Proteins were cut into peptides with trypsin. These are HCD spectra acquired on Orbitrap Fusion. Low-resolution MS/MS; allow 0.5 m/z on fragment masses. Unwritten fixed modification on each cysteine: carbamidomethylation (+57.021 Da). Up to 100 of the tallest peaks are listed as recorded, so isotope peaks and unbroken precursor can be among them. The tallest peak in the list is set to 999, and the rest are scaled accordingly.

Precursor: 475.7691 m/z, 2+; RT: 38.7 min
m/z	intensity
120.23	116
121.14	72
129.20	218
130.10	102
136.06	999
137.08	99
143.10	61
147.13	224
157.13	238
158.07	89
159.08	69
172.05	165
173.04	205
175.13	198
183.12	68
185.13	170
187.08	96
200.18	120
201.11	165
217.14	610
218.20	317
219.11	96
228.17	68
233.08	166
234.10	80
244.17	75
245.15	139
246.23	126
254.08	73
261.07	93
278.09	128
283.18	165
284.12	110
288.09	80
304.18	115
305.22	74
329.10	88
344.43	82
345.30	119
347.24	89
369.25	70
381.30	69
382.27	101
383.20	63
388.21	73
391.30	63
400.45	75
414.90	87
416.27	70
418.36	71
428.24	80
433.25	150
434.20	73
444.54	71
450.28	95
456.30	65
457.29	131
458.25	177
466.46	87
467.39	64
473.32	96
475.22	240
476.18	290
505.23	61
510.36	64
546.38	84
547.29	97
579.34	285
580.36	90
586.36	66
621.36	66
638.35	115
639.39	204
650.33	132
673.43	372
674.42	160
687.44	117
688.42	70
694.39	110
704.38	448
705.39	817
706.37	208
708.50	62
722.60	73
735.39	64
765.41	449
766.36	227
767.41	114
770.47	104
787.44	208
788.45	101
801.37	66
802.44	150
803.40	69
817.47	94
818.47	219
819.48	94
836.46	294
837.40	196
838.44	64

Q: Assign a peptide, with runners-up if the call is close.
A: YNSLQVVK - high

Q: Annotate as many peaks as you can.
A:
129.20,y1-H2O
147.13,y1
228.17,y2-H2O
261.07,b2-NH3
278.09,b2
345.30,y3
347.24,b3-H2O
456.30,y4-NH3
473.32,y4
586.36,y5
673.43,y6
674.42,y6+i
687.44,b6-H2O
705.39,b6
706.37,b6+i
787.44,y7
788.45,y7+i